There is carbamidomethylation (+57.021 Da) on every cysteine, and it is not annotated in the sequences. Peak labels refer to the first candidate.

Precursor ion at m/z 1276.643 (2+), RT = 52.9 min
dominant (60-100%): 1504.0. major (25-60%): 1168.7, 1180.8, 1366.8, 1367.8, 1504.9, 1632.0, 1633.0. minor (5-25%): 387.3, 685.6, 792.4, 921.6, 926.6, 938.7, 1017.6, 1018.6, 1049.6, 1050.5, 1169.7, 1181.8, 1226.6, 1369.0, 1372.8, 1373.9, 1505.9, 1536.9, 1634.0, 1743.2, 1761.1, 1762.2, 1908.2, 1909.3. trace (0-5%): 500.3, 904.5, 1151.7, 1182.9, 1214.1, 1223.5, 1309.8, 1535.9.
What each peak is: y3 at 387.3, y6 at 685.6, y9 at 1017.6, y10 at 1180.8, y11 at 1309.8, y12 at 1366.8, y13 at 1504.0, y14 at 1632.0, y15 at 1761.1, y16 at 1908.2, b6 at 792.4, b7 at 921.6, b8 at 1049.6, b11 at 1372.8, b12 at 1535.9, b7-NH3 at 904.5, b9-H2O at 1168.7, b10-NH3 at 1226.6, y9 isotope at 1018.6, b8 isotope at 1050.5, y10 isotope at 1181.8, y12 isotope at 1367.8, b11 isotope at 1373.9, y13 isotope at 1504.9, y14 isotope at 1633.0, y15 isotope at 1762.2, y16 isotope at 1909.3
Best match: KNCELFEKHGEYGFQNALIVR
Reliability: confident, 99%
Could also be: -
Modified residues: only the fixed ones; Molecular formula: C114H174N32O33S; Theoretical neutral mass: 2551.2642 Da; Cleavages seen: 10 of 20; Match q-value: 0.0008; Observed mass: 2551.271 Da

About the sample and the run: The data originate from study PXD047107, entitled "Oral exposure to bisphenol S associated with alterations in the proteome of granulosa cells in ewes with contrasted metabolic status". Species sampled: Ovis aries. Experimental condition: strain: Ile-de-France; material: granulosa cells from preovulatory follicles; fraction: gel band 2. Peptides were generated by digestion with trypsin. Measured on LTQ Orbitrap Velos. Expect fragment mass errors of up to 0.5 m/z.